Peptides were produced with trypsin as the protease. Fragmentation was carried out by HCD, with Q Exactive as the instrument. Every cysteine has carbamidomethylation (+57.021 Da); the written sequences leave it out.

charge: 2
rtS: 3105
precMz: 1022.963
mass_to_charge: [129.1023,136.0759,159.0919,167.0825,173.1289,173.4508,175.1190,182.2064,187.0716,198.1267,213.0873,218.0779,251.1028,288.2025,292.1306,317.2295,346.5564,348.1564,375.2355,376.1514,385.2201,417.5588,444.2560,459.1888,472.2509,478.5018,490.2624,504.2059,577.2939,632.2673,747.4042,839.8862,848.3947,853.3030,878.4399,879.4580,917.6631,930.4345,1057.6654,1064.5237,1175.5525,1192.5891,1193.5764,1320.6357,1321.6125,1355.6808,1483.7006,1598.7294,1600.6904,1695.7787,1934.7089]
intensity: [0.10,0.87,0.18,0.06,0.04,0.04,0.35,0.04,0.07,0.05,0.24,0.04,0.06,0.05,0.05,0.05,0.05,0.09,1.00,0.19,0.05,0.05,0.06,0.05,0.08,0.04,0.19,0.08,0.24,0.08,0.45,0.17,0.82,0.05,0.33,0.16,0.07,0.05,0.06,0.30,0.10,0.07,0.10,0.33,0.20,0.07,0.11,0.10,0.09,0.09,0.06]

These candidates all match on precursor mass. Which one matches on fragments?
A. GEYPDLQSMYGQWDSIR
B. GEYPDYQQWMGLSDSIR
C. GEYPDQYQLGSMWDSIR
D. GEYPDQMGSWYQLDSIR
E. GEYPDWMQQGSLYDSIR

It is B, GEYPDYQQWMGLSDSIR.

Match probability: 99%
Fragment ions: 175.1190 -> y1, 288.2025 -> y2, 375.2355 -> y3, 490.2624 -> y4, 577.2939 -> y5, 747.4042 -> y7, 878.4399 -> y8, 1064.5237 -> y9, 1192.5891 -> y10, 1320.6357 -> y11, 1483.7006 -> y12, 1598.7294 -> y13, 1695.7787 -> y14, 848.3947 -> y14^2+, 187.0716 -> b2, 472.2509 -> y4-H2O, 1175.5525 -> y10-NH3, 839.8862 -> y14-NH3^2+, 213.0873 -> int(PD), 292.1306 -> int(YQ), 376.1514 -> int(YPD), 504.2059 -> int(PDYQ), 632.2673 -> int(PDYQQ), 136.0759 -> imm. Y, 159.0919 -> imm. W